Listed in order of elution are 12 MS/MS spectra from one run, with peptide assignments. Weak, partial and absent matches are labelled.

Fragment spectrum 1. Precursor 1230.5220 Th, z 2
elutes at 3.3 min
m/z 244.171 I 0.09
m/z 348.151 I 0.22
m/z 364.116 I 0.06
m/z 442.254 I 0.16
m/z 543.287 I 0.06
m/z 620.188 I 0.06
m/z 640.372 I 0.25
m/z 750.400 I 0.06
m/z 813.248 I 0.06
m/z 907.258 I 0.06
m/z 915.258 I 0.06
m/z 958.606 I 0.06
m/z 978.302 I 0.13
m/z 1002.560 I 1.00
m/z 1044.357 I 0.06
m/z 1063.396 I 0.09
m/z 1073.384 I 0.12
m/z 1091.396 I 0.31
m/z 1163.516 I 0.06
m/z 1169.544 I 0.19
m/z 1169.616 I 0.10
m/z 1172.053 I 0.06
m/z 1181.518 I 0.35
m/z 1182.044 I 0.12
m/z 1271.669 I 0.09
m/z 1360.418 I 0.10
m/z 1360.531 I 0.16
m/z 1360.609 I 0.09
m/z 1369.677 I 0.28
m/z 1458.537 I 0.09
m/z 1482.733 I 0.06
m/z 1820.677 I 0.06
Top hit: SEESDDEDAIAES[+79.9663]PPPAPTPTPK
Est. probability: 0.60
Fragment annotation:
1002.560 → y10
1181.518 → p-H3PO4(2+)
1091.396 → b10
640.372 → y6
1169.544 → y11
978.302 → b9
1073.384 → b10-H2O
1271.669 → y13-H3PO4
1482.733 → y14
1820.677 → b17

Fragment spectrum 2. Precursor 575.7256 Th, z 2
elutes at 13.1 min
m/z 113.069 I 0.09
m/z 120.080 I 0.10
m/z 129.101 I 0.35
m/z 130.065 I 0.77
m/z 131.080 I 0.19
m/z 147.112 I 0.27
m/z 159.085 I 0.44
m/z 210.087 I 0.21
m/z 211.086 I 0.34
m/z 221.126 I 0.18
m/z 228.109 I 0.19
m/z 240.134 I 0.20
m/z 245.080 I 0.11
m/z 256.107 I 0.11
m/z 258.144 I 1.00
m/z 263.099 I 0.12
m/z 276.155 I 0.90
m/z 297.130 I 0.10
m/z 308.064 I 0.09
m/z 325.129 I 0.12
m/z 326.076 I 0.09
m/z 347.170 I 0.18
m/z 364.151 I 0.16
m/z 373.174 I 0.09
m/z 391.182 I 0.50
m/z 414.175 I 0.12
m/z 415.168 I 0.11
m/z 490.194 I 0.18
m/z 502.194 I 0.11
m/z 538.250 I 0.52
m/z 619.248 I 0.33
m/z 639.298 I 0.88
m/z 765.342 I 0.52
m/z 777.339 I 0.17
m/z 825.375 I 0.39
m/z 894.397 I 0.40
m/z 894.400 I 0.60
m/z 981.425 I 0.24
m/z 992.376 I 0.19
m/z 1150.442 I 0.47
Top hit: ASS[+79.9663]WTFDEK
Est. probability: 0.95
Theoretical neutral mass: 1149.4380 Da
Fragment annotation:
258.144 → y2-H2O
276.155 → y2
639.298 → y5
894.400 → y7-H3PO4
538.250 → y4
391.182 → y3
1150.442 → p
825.375 → y6
129.101 → y1-H2O
147.112 → y1
981.425 → y8-H3PO4
992.376 → y7
131.080 → a2
364.151 → int TFD
414.175 → b4-H3PO4
120.080 → imm(F)
326.076 → b3
373.174 → y3-H2O
308.064 → b3-H2O

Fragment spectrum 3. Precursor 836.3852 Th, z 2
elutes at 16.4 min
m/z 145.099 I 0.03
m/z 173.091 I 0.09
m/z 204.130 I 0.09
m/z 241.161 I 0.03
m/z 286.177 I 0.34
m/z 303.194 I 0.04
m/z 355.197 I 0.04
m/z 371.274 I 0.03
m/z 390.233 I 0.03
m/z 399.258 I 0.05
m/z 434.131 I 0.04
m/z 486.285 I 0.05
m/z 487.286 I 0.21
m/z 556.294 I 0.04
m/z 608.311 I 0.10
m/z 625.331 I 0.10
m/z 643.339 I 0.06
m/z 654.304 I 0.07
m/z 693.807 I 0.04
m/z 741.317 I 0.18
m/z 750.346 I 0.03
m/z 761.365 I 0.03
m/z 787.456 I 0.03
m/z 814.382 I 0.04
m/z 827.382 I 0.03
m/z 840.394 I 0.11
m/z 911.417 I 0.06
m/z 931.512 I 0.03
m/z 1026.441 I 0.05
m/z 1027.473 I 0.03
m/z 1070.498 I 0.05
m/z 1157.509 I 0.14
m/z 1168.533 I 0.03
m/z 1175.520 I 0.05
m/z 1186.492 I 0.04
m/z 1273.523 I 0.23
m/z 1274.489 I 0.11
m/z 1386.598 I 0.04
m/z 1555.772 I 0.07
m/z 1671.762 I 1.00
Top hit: TALLSC[+57.0215]DAVSS[+79.9663]PSVGK
Est. probability: 0.80
Could also be: TALLSC[+57.0215]DAVS[+79.9663]SPSVGK, probability 0.15
The fragments leave the site open.
Fragment annotation for the first candidate:
1671.762 → p
286.177 → b3
1273.523 → y12
487.286 → y5
741.317 → y7
840.394 → y8
173.091 → b2
911.417 → y9
643.339 → y7-H3PO4
1026.441 → y10
1175.520 → y12-H3PO4
399.258 → b4
486.285 → b5
693.807 → y13(2+)
1186.492 → y11
434.131 → int SC[+57.0215]DA
814.382 → b8-H2O
1386.598 → y13
750.346 → y14(2+)
390.233 → y4
145.099 → a2
827.382 → p-H2O(2+)

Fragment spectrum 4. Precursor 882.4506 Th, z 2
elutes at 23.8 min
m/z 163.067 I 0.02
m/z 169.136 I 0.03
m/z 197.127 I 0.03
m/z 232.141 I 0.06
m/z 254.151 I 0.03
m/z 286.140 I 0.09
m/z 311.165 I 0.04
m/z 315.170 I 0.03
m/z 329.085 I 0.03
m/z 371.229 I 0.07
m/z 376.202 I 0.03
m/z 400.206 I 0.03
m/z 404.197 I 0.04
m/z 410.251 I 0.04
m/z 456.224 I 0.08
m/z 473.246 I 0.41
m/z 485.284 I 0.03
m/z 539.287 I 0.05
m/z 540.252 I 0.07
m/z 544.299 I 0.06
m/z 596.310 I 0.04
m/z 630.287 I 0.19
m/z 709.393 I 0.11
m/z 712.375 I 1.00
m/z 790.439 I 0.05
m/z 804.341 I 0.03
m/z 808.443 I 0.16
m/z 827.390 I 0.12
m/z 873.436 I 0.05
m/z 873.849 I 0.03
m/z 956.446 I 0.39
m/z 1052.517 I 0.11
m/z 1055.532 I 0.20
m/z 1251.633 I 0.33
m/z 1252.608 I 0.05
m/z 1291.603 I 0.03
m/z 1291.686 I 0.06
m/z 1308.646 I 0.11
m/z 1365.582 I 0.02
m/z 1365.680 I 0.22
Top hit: LGDLGGPVVEDPAAPNSR
Est. probability: 0.99
Theoretical neutral mass: 1762.8850 Da
Fragment annotation:
712.375 → y7
473.246 → y4
956.446 → y9
1251.633 → y12
1365.680 → y14
1055.532 → y10
808.443 → b9
827.390 → y8
709.393 → b8
1308.646 → y13
1052.517 → b11
286.140 → b3
456.224 → y4-NH3
790.439 → b9-H2O
873.436 → p-H2O(2+)
1291.603 → y13-NH3
197.127 → int PV
254.151 → int GPV

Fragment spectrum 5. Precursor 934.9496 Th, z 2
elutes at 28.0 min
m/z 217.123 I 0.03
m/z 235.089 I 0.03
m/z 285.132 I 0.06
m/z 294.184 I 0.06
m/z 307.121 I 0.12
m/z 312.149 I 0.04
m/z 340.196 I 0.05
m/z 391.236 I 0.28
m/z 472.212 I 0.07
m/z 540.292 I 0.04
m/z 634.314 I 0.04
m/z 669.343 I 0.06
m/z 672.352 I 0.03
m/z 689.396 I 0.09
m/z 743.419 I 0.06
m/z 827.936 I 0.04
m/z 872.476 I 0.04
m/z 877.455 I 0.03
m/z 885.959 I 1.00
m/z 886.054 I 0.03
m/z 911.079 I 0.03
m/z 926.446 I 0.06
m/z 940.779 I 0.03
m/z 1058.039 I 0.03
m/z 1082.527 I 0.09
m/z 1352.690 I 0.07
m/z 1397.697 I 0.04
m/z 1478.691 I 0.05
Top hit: REGEISVQNS[+79.9663]GQLPFK
Est. probability: 0.75
Could also be: REGEIS[+79.9663]VQNSGQLPFK, probability 0.15
The fragments leave the site open.
Fragment annotation for the first candidate:
885.959 → p-H3PO4(2+)
391.236 → y3
689.396 → y6
1082.527 → b10-H3PO4
472.212 → b4
294.184 → y2
926.446 → p-NH3(2+)
1478.691 → b13
634.314 → b12-H3PO4(2+)
872.476 → y8-H3PO4
1397.697 → y12

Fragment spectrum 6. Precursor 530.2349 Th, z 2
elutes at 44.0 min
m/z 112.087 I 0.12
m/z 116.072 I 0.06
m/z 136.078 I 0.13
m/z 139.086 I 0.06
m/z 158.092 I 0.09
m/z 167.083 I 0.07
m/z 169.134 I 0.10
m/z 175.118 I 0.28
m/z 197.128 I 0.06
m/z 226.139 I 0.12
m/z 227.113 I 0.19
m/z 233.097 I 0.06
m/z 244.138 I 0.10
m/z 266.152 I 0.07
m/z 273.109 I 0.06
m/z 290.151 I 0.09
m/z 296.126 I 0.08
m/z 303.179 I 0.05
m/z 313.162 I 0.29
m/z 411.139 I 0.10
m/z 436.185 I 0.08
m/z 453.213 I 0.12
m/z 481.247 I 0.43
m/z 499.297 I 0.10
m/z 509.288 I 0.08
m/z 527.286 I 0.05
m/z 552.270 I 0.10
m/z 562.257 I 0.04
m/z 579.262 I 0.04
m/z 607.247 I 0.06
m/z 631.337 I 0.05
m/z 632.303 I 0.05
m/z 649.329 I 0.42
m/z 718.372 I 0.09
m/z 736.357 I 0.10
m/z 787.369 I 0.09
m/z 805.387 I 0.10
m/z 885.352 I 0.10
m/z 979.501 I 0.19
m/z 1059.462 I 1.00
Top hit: SRS[+79.9663]PVYDR
Est. probability: 0.90
Could also be: S[+79.9663]RSPVYDR, probability 0.05
The fragments leave the site open.
Theoretical neutral mass: 1058.4546 Da
Fragment annotation for the first candidate:
1059.462 → p
481.247 → p-H3PO4(2+)
649.329 → y5
313.162 → b3-H3PO4
175.118 → y1
227.113 → b2-NH3
136.078 → imm(Y)
112.087 → imm(R-NH3)
453.213 → y3
169.134 → int PV-CO
244.138 → b2
411.139 → b3
552.270 → y4
885.352 → b7
787.369 → b7-H3PO4
158.092 → y1-NH3
290.151 → y2
436.185 → y3-NH3
509.288 → b5-H3PO4
197.128 → int PV
632.303 → y5-NH3

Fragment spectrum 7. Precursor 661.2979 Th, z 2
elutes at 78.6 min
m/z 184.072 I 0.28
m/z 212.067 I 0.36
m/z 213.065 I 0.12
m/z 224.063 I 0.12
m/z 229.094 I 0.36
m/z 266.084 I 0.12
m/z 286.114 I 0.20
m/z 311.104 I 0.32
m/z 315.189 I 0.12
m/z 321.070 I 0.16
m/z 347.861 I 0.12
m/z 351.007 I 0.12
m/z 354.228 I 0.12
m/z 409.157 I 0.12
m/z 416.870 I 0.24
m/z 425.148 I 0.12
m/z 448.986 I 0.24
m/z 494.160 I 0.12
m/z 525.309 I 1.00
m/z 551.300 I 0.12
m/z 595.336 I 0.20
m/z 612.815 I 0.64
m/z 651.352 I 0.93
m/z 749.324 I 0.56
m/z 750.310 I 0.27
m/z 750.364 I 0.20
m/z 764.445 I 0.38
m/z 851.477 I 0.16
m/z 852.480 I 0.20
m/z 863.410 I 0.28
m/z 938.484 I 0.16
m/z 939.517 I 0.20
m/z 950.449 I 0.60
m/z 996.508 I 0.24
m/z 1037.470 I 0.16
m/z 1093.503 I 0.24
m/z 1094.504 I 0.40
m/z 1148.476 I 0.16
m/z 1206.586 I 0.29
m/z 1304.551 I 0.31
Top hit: NNGSSIGS[+79.9663]PGPVR
Est. probability: 0.99
Theoretical neutral mass: 1320.5823 Da
Fragment annotation:
525.309 → y5
651.352 → y7-H3PO4
950.449 → b11-H3PO4
749.324 → y7
764.445 → y8-H3PO4
212.067 → b2-NH3
229.094 → b2
1093.503 → y11
286.114 → b3
851.477 → y9-H3PO4

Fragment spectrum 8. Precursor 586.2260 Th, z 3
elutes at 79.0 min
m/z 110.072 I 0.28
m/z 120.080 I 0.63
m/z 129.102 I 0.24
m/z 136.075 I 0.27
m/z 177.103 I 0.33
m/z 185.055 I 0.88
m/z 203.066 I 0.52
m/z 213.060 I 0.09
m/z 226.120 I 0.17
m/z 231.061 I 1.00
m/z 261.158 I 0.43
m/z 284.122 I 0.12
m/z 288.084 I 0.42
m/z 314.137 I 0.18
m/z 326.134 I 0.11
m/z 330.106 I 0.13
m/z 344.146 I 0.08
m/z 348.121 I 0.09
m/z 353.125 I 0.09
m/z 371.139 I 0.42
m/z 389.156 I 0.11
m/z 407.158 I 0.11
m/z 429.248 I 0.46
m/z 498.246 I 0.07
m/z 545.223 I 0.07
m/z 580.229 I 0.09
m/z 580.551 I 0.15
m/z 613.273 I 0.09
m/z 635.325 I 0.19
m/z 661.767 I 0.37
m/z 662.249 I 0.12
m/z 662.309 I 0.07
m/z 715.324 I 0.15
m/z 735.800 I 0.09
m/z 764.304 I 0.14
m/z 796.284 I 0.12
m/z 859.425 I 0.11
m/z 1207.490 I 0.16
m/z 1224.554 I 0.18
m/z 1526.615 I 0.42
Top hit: DDGFDSYSHHS[+79.9663]PANK
Est. probability: 0.95
Theoretical neutral mass: 1755.6526 Da
Fragment annotation:
231.061 → b2
120.080 → imm(F)
203.066 → a2
429.248 → y4
261.158 → y2
288.084 → b3
1526.615 → y13
661.767 → y11(2+)
110.072 → imm(H)
136.075 → imm(Y)
129.102 → y1-H2O
635.325 → y6-H3PO4
1224.554 → y11-H3PO4
1207.490 → y10
580.551 → p-NH3(3+)
407.158 → int GFDS
859.425 → y8-H3PO4
580.229 → p-H2O(3+)

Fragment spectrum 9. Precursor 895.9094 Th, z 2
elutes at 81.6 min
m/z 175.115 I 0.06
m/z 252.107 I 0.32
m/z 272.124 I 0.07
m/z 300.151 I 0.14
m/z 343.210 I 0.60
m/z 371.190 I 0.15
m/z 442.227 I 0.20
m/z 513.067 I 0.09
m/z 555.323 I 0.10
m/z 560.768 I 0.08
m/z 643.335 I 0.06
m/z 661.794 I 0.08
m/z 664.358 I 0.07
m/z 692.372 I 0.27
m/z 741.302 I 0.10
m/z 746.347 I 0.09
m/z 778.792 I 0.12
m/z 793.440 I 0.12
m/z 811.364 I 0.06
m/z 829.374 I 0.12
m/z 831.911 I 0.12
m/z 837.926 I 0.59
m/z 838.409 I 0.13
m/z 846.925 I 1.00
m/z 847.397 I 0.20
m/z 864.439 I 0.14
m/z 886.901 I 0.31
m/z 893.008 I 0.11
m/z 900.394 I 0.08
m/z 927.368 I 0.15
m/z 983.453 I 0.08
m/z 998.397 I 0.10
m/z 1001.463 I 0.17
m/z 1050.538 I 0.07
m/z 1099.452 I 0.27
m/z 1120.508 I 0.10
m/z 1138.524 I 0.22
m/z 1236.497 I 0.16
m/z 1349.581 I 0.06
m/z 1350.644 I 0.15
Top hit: AVEAALHTAGEGSSS[+79.9663]PAR
Est. probability: 0.90
Could also be: AVEAALHTAGEGS[+79.9663]SSPAR, probability 0.05
The fragments leave the site open.
Theoretical neutral mass: 1789.7996 Da
Fragment annotation for the first candidate:
846.925 → p-H3PO4(2+)
343.210 → y3
886.901 → p-H2O(2+)
1099.452 → y11
692.372 → b7
1138.524 → y12-H3PO4
442.227 → b5
1001.463 → y11-H3PO4
1236.497 → y12
927.368 → y9
1350.644 → b15-H3PO4
371.190 → b4
300.151 → b3
829.374 → y9-H3PO4
741.302 → y7
555.323 → b6
998.397 → y10
746.347 → y15(2+)
1050.538 → b11
272.124 → int EAA
1349.581 → y13

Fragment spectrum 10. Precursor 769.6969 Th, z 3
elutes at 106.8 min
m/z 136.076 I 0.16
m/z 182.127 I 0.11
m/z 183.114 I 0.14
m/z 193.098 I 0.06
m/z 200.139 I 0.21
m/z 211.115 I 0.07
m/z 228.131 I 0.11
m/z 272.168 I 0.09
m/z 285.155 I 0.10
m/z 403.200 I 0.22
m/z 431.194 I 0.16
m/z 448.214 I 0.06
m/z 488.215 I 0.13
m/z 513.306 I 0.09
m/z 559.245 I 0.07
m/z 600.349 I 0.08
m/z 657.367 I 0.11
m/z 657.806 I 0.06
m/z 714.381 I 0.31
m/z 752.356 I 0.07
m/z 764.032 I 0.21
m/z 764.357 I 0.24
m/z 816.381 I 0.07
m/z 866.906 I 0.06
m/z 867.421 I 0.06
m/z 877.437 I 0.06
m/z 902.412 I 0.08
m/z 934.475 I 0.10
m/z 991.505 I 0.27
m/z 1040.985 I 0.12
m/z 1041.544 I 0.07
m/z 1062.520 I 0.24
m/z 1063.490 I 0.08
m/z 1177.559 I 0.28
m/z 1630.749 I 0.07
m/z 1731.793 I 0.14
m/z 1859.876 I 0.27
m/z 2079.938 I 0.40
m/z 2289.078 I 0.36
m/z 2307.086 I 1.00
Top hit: QVGYGATGTGTHDAGGYGGSGIAPR
Est. probability: 0.99
Theoretical neutral mass: 2306.0676 Da
Fragment annotation:
2079.938 → y23
714.381 → y8
1177.559 → y13
1859.876 → y21
991.505 → y11
1062.520 → y12
764.032 → p-NH3(3+)
200.139 → a2
136.076 → imm(Y)
431.194 → b4-NH3
1731.793 → y19
488.215 → b5-NH3
657.367 → y7
228.131 → b2
285.155 → b3
934.475 → y10
272.168 → y2
513.306 → y5
600.349 → y6
1630.749 → y18
559.245 → b6-NH3
657.806 → y14(2+)
877.437 → y9
448.214 → b4

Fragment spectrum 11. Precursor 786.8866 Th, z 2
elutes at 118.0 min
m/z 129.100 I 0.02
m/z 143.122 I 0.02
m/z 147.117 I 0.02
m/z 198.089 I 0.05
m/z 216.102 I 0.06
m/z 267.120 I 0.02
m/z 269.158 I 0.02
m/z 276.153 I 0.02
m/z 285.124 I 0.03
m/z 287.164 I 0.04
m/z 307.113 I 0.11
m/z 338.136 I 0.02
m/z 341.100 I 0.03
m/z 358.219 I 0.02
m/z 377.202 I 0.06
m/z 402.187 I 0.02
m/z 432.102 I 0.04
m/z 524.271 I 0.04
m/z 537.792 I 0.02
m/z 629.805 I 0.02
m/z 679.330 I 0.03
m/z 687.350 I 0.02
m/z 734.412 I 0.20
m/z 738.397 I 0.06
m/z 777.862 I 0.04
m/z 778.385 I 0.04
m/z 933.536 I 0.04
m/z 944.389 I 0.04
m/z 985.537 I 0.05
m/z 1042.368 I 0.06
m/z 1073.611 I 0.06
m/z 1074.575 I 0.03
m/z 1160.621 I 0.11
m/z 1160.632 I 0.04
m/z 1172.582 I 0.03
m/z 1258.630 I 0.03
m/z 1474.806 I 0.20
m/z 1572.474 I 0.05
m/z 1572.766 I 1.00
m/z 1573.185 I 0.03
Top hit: GSAVSAS[+79.9663]AKPLFTEK
Est. probability: 0.50
Could also be: GSAVS[+79.9663]ASAKPLFTEK, probability 0.50
The fragments leave the site open.
Fragment annotation for the first candidate:
1572.766 → p
734.412 → y6
216.102 → b3
377.202 → y3
1073.611 → y10-H3PO4
198.089 → b3-H2O
524.271 → y4
1160.632 → y11-H3PO4
933.536 → y8
778.385 → p-NH3(2+)
1258.630 → y11
679.330 → y12(2+)
129.100 → y1-H2O
276.153 → y2
629.805 → y11(2+)

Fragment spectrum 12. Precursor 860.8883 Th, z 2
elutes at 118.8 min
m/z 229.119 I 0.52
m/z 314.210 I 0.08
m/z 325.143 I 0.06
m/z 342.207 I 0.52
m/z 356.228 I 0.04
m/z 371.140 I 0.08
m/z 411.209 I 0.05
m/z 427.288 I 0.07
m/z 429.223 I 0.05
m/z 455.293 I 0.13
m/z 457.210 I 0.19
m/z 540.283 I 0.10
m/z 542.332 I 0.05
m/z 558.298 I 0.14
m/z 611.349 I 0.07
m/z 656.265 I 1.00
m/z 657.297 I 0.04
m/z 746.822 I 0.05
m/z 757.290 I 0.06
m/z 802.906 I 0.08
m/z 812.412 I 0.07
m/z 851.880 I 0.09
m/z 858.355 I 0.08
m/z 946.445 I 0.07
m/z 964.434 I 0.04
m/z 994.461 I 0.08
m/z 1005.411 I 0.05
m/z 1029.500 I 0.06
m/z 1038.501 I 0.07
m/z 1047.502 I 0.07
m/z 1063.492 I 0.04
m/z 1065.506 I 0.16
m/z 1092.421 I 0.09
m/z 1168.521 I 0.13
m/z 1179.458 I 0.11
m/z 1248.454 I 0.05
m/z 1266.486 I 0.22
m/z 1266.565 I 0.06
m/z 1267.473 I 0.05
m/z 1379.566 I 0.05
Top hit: VELLSSSM[+15.9949]TTPTSS[+79.9663]GK
Est. probability: 0.50
Could also be: VELLSSSM[+15.9949]TTPTS[+79.9663]SGK, probability 0.35; VELLSSSM[+15.9949]TTPT[+79.9663]SSGK, probability 0.15
The fragments leave the site open.
Fragment annotation for the first candidate:
656.265 → y6
342.207 → b3
229.119 → b2
1266.486 → y12
1065.506 → b10
558.298 → y6-H3PO4
1168.521 → y12-H3PO4
455.293 → b4
1179.458 → y11
851.880 → p-H2O(2+)
1092.421 → y10
858.355 → y8
314.210 → a3
994.461 → y10-H3PO4
1047.502 → b10-H2O
611.349 → b6-H2O
427.288 → a4
946.445 → b9-H2O
1379.566 → y13
746.822 → y14(2+)
1005.411 → y9

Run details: The study asks how abscisic acid signalling through protein phosphorylation changes during after-ripening, when barley seed dormancy is lost. Phosphoproteomes of embryos from barley grains were compared. Recorded for this sample: organism: Hordeum vulgare; material: seed embryo; extract: phosphopeptide enrichment (HAMMOC). Proteins were digested with trypsin. Measured on TripleTOF 5600.